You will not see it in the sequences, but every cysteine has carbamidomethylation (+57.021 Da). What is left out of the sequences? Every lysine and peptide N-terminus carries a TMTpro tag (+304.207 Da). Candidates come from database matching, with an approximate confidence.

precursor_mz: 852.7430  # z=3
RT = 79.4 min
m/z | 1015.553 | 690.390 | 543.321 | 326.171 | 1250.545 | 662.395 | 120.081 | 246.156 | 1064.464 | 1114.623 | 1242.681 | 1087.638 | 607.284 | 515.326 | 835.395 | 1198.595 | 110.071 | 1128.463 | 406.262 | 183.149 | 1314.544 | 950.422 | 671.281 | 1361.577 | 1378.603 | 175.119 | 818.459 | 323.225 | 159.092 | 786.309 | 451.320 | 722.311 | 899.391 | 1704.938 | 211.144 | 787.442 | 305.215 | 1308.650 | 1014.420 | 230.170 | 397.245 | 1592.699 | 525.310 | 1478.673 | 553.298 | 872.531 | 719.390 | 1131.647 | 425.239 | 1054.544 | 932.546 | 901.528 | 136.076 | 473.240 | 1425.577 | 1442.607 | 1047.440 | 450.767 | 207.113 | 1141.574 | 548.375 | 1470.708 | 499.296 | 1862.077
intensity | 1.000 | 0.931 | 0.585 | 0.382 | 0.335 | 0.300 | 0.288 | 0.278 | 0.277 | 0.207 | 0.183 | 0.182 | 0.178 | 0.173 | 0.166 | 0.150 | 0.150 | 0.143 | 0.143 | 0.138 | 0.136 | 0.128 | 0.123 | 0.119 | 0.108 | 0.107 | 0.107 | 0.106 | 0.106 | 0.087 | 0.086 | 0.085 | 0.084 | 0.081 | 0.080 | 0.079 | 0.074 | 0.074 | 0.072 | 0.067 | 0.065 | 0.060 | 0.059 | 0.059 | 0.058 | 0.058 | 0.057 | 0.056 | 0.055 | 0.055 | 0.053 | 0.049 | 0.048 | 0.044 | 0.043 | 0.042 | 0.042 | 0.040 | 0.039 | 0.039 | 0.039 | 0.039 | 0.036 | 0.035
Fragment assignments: 175.119 (y1 +R), 246.156 (y2 +A), 671.281 (y5 +YM[Oxidation]D), 786.309 (y6 +D), 899.391 (y7 +L), 1014.420 (y8 +D), 1128.463 (y9 +N), 1314.544 (y10 +W), 1442.607 (y11 +Q), 406.262 (b1 +T), 543.321 (b2 +H), 690.390 (b3 +F), 787.442 (b4 +P), 450.767 (b5++ +L), 1015.553 (b6 +D), 1114.623 (b7 +V), 1242.681 (b8 +Q), 607.284 (y5-CH4SO), 722.311 (y6-CH4SO), 835.395 (y7-CH4SO), 950.422 (y8-CH4SO), 1064.464 (y9-CH4SO), 1250.545 (y10-CH4SO), 1378.603 (y11-CH4SO), 1425.577 (y11-NH3), 1592.699 (y13-CH4SO), 525.310 (b2-H2O), 515.326 (a2), 662.395 (a3), 183.149 (int PL-CO), 211.144 (int PL), 326.171 (int PLD), 425.239 (int PLDV), 473.240 (int FPLD), 553.298 (int PLDVQ), 110.071 (imm H), 120.081 (imm F), 136.076 (imm Y), 159.092 (imm W), 305.215 (tag ion)
Proposed sequence: THFPLDVQWNDLDYM[Oxidation]DAR
Certainty: 99%
Modifications: oxidation on M15; Elemental formula: C108[13C]7H167N27[15N]2O35S; Error: -0.2 ppm; Matched intensity: 82%; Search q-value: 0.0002; From protein: Lysosomal alpha-glucosidase (Gaa, Q6P7A9); Observed mass: 2555.207 Da

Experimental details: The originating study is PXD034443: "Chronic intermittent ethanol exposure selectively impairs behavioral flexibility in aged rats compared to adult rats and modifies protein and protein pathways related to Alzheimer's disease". Sample species: Rattus norvegicus. The digesting enzyme was trypsin. MS/MS acquired on Q Exactive HF.